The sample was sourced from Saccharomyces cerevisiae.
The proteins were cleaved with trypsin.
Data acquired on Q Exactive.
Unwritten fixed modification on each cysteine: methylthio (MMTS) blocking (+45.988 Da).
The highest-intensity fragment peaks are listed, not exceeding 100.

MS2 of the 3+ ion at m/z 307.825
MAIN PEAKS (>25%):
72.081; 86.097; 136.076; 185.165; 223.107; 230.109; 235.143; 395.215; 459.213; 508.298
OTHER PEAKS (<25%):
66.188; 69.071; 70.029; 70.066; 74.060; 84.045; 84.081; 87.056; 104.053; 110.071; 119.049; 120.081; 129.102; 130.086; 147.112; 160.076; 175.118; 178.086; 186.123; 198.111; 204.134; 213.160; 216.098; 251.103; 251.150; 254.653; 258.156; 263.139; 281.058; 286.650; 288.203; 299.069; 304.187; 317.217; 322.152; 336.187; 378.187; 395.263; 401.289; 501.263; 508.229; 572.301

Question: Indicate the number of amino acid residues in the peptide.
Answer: A total of 7 residues.

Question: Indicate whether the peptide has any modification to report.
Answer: Yes. Modification list: oxidation on M6.

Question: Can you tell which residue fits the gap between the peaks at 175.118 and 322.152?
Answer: The step is 147.034; methionine (M) with oxidation has residue mass 147.035 and matches it.

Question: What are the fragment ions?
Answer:
175.118	y1
322.152	y2
459.213	y3
230.109	y3²⁺
572.301	y4
286.650	y4²⁺
336.187	y5²⁺
251.103	b2
258.156	y2-CH4SO
395.215	y3-CH4SO
198.111	y3-CH4SO²⁺
508.298	y4-CH4SO
254.653	y4-CH4SO²⁺
304.187	y5-CH4SO²⁺
223.107	a2
185.165	int VI-CO
213.160	int VI
235.143	int YV-CO
251.150	int IH
263.139	int YV
72.081	V immonium
86.097	L/I immonium
104.053	M immonium
110.071	H immonium
136.076	Y immonium

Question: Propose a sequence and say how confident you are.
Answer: SYVIHM[+15.9949]R
Reliability: 0.99
Also possible: none